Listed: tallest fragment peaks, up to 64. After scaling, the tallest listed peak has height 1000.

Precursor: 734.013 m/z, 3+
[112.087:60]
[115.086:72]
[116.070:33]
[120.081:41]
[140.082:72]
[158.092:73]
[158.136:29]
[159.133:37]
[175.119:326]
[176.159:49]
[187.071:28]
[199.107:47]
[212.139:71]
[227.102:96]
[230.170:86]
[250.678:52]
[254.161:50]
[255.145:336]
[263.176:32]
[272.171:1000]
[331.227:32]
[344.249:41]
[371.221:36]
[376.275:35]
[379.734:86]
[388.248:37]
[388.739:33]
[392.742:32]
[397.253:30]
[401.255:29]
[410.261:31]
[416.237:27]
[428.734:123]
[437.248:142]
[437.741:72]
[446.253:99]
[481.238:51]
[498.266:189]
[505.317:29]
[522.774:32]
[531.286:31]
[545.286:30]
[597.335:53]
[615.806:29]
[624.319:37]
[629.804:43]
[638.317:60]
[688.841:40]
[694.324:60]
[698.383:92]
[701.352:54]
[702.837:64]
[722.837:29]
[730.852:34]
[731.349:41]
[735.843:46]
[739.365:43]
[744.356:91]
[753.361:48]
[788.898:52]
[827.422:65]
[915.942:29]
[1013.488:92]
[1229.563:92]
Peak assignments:
y1	175.119
y2	272.171
y4	498.266
y5	597.335
y6	698.383
y7	827.422
y9	1013.488
y11	1229.563
y1-NH3	158.092
y2-H2O	254.161
y2-NH3	255.145
y4-NH3	481.238
b2-NH3^2	263.176
b4-H3PO4^2	379.734
b5-H3PO4^2	437.248
b7-H3PO4^2	545.286
b9-H3PO4^2	638.317
b10-H3PO4^2	702.837
b11-H3PO4^2	753.361
b14-H3PO4^2	915.942
parent-H3PO4^3	701.352
internal EG	187.071
internal PE-CO	199.107
internal PE	227.102
R-NH3 immonium	112.087
F immonium	120.081
tag ion	230.170
Proposed peptides: {"[TMT6plex]-RRFS[Phospho]DSEGEETVPEPR": "strong, 95%"}
Chemical formula: C86[13C]4H144N26[15N]O35P; Share of listed intensity explained: 66%; Bond coverage: 8 of 15; Protein match: Battenin (CLN3, Q13286); Position in protein: 9-24; Species: Homo sapiens; Measured neutral mass: 2199.017 Da

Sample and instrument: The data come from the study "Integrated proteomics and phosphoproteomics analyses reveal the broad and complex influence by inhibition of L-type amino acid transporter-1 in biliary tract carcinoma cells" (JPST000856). Species of origin: Homo sapiens. Sample details: strain: KKU-100; material: biliary tract cancer cells; extract: IMAC phosphopeptide enrichment. The proteins had been digested by trypsin. Instrument = Q Exactive.